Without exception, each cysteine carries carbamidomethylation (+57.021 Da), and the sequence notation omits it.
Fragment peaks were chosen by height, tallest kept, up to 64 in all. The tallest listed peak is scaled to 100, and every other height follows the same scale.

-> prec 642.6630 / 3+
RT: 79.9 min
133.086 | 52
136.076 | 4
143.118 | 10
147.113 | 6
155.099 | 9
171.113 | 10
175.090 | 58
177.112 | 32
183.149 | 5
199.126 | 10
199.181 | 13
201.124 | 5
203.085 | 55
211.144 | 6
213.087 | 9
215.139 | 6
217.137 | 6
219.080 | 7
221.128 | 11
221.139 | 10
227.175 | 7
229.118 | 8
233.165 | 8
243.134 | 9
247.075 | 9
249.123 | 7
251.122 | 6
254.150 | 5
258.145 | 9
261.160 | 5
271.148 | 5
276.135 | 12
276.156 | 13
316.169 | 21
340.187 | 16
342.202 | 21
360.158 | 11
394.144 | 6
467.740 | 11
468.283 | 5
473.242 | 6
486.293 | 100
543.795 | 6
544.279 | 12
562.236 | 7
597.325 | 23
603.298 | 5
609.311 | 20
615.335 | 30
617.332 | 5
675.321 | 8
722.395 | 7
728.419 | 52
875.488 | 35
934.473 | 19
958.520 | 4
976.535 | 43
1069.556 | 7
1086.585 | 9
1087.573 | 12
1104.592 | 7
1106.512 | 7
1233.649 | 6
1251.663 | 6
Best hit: AMILDMFQTFIEPLEK, probability 0.99
Mods: none | Precursor error: -0.3 ppm | Backbone bonds with an ion: 12 of 15 | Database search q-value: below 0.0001 | Organism: Cupriavidus necator | Residues the ladder does not order: A1-M2, L4-D5, P13-L14
Peak identities: 486.293 (y4) | 175.090 (a2) | 203.085 (b2) | 728.419 (y6) | 976.535 (y8) | 875.488 (y7) | 615.335 (y5) | 597.325 (y5-H2O) | 342.202 (int. ILD) | 316.169 (b3) | 340.187 (int. IEP) | 199.181 (int. IL-CO) | 276.156 (y2) | 276.135 (int. FQ) | 1087.573 (y9-NH3) | 544.279 (b5) | 360.158 (int. LDM) | 221.128 (int. TF-CO) | 247.075 (int. DM) | 258.145 (y2-H2O) | 1086.585 (y9-H2O) | 243.134 (int. IE) | 675.321 (b6) | 233.165 (int. FI-CO) | 229.118 (int. LD) | 227.175 (int. IL) | 1104.592 (y9) | 219.080 (int. DM-CO) | 249.123 (int. TF) | 147.113 (y1) | 215.139 (int. IE-CO) | 473.242 (int. MILD) | 211.144 (int. PL) | 543.795 (y9-H2O²⁺) | 1233.649 (y10-H2O) | 1251.663 (y10) | 394.144 (int. DMF) | 617.332 (y10-H2O²⁺) | 183.149 (int. PL-CO) | 201.124 (int. LD-CO) | 261.160 (int. FI) | 468.283 (y4-H2O) | 958.520 (y8-H2O)

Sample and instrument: Species: Cupriavidus necator H16. Sample conditions: strain: H16 (DSM 428); genome: GCA_000009285.2; material: whole cells; setting: chemostat steady state; medium: minimal medium, ammonium limitation (fructose carbon source); dilution rate: 0.25 per hour. The digest was prepared with trypsin. For these measurements the instrument was Q Exactive HF and fragmentation was done by HCD.